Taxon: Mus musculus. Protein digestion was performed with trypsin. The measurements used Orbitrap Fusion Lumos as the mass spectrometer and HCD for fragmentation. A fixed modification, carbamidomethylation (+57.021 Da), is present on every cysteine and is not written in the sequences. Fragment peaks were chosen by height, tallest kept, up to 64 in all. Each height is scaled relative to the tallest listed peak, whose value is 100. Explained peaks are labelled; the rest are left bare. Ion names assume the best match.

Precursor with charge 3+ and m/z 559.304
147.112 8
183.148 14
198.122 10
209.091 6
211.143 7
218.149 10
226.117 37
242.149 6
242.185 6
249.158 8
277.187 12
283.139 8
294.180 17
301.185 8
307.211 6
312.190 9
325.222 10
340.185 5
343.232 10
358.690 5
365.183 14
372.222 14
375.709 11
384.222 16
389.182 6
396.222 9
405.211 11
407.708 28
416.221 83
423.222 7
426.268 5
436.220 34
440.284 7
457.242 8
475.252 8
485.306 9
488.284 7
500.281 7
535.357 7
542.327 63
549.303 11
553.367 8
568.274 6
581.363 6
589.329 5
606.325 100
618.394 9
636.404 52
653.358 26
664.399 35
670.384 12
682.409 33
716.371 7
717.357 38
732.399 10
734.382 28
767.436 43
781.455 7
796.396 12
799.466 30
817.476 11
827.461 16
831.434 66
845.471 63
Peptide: none found